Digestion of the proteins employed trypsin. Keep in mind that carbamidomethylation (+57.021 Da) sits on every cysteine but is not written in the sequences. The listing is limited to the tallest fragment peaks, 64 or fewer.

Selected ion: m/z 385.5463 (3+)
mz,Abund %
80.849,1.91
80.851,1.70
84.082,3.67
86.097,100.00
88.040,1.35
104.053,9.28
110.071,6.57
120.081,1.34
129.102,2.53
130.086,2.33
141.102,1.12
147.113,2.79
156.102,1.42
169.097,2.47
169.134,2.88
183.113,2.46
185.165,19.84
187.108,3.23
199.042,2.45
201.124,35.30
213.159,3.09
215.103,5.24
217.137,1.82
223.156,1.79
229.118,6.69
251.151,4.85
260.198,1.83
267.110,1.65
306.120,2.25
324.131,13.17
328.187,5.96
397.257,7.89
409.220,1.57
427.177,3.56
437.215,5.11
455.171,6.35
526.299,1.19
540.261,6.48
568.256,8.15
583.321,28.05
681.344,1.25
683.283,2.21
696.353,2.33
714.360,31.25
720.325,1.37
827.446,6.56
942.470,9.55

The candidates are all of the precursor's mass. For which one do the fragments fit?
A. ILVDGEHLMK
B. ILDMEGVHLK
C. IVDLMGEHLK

C, sequence IVDLMGEHLK. In terms of matched b and y ions, the counts are 2 for A, 3 for B and 10 for C.

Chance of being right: 0.99
Peak identities: y1 at 147.113, y2 at 260.198, y3 at 397.257, y4 at 526.299, y5 at 583.321, y6 at 714.360, y7 at 827.446, y8 at 942.470, b2 at 213.159, b3 at 328.187, y1-H2O at 129.102, y1-NH3 at 130.086, y6-H2O at 696.353, a2 at 185.165, internal VD-CO at 187.108, internal DL-CO at 201.124, internal VD at 215.103, internal HL-CO at 223.156, internal DL at 229.118, internal HL at 251.151, internal EH at 267.110, internal GEH-H2O at 306.120, internal GEH at 324.131, internal GEHL at 437.215, internal MGEH at 455.171, immonium K-NH3 at 84.082, immonium L/I at 86.097, immonium D at 88.040, immonium M at 104.053, immonium H at 110.071